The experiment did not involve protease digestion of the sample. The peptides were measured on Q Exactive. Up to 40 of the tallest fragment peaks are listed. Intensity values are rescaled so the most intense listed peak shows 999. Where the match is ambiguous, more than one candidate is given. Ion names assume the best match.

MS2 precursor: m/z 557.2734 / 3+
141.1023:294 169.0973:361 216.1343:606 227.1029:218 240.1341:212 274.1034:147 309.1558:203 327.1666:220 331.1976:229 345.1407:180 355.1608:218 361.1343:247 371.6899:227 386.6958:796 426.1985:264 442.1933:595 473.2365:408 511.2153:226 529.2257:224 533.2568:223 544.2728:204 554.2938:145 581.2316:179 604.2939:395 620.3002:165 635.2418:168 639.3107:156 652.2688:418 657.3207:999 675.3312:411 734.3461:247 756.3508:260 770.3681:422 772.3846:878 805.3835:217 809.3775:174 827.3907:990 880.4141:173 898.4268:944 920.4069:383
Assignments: 331.1976 is y3, 533.2568 is y5, 604.2939 is y6, 675.3312 is y7, 772.3846 is y8, 386.6958 is y8 2+, 355.1608 is b4, 426.1985 is b5, 554.2938 is b6, 756.3508 is b8, 827.3907 is b9, 898.4268 is b10, 657.3207 is y7-H2O, 809.3775 is b9-H2O, 880.4141 is b10-H2O, 327.1666 is a4, 141.1023 is internal AP-CO, 169.0973 is internal AP, 216.1343 is internal KS, 227.1029 is internal PE, 240.1341 is internal AAP, 274.1034 is internal SDA, 345.1407 is internal SDAA, 361.1343 is internal ASDS, 442.1933 is internal PAASD, 529.2257 is internal PAASDS
Ranking: {"AGPEAKSDAAPAASDSKP": 0.99}
Modified residues: none
Chemical formula: C69H112N20O28
Monoisotopic mass: 1668.7955 Da
Precursor mass error: +1.7 ppm
Share of listed intensity explained: 74%
Backbone bonds with an ion: 10 of 17
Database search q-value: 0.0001
Organism: Mus musculus
Order not shown by the fragments: A1-E4, S7-D8, S14-D15, S16-P18